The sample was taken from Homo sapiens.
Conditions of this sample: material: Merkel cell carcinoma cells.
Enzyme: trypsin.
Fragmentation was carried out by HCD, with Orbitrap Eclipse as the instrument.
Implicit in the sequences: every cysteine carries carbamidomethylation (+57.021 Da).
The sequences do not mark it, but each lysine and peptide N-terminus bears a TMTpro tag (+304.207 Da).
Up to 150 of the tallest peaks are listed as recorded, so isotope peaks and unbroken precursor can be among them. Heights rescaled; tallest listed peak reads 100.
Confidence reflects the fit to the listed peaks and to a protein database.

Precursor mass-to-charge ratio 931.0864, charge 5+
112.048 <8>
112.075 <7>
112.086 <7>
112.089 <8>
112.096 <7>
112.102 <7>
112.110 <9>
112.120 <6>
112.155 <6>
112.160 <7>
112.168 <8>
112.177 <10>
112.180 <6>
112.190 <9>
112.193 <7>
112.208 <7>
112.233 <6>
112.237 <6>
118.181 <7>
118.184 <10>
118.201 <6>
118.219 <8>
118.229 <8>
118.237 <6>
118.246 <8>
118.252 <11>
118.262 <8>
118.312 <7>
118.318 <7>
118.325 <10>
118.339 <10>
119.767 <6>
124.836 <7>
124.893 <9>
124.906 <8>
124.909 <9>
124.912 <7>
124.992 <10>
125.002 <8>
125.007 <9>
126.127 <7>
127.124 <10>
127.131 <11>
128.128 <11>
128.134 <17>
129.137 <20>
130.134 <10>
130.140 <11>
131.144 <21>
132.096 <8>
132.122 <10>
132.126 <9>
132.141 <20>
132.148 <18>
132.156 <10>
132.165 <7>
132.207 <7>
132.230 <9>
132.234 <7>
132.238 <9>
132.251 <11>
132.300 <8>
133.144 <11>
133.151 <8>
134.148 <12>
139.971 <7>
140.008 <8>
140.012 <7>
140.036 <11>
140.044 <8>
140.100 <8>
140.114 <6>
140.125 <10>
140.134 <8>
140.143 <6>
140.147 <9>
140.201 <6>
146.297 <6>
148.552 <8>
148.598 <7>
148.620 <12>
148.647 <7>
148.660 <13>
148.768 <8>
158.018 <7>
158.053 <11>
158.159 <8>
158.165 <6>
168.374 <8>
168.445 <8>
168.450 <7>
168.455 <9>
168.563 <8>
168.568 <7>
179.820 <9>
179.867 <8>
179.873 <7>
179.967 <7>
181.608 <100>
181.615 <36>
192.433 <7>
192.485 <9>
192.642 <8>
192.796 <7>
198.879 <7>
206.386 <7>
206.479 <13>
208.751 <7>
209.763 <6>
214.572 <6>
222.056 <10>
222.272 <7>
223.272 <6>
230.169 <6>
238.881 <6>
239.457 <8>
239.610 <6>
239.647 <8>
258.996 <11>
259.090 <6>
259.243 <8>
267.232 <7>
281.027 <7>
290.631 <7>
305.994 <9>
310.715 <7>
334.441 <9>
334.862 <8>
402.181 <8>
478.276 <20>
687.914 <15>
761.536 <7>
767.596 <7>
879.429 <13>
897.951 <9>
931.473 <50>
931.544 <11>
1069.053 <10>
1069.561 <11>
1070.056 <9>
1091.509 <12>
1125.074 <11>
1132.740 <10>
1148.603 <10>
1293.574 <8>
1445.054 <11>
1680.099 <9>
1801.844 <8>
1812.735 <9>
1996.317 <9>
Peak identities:
478.276 y4
879.429 y8
1091.509 y10
687.914 b6²⁺
1069.053 b13²⁺
112.086 imm(R-NH3)
126.127 reporter ion
127.124 reporter ion
127.131 reporter ion
128.128 reporter ion
128.134 reporter ion
129.137 reporter ion
130.134 reporter ion
130.140 reporter ion
131.144 reporter ion
132.141 reporter ion
132.148 reporter ion
133.144 reporter ion
133.151 reporter ion
134.148 reporter ion
1069.561 b13²⁺ iso1
1070.056 b13²⁺ iso2
Suggested sequence: YVEVFKSNSVEMDWVLKHTGPNSPDTANDGFVR
Posterior probability: 0.60
Other contenders: none in contention